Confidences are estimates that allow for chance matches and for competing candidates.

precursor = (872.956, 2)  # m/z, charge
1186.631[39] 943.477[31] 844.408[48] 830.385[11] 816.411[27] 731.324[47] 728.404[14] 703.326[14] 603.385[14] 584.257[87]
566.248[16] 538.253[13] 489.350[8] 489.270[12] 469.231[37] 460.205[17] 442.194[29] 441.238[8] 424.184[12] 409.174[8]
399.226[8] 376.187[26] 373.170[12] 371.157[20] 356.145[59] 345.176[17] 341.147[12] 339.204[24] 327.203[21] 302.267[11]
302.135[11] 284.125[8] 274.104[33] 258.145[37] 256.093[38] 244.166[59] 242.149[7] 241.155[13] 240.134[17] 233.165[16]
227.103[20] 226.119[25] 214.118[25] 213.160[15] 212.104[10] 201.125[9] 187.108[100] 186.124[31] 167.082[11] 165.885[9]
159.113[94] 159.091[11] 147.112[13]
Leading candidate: SVASDVPEELDFLVPK, probability 0.99
Molecular formula: C79H125N17O27 | Matched intensity: 61% | Bond coverage: 8 of 15 | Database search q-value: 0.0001 | Protein: Zinc finger protein 638 (ZNF638, Q14966) | Species: Homo sapiens | Observed mass: 1743.897 Da
Interpreted peaks:
| m/z | ion |
|---|---|
| 147.11 | y1 |
| 244.17 | y2 |
| 603.39 | y5 |
| 1186.63 | y10 |
| 187.11 | b2 |
| 258.15 | b3 |
| 345.18 | b4 |
| 460.21 | b5 |
| 240.13 | b3-18 |
| 442.19 | b5-18 |
| 159.11 | a2 |
| 256.09 | int ASD-18 |
| 274.10 | int ASD |
| 284.13 | int SDV-18 |
| 302.14 | int SDV |
| 356.15 | int PEE |
| 373.17 | int VASD |
| 376.19 | int LDF |
| 469.23 | int PEEL |
| 489.27 | int LDFL |
| 584.26 | int PEELD |
| 731.32 | int PEELDF |

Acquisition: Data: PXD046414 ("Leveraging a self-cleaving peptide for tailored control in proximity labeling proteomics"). Origin (species): Homo sapiens. Conditions of this sample: material: cells; extract: streptavidin pull-down of biotinylated proteins. Enzyme used for proteolysis: trypsin. Spectra from Q Exactive HF. Where isotope peaks gave a fragment's charge, it was converted to its singly charged m/z.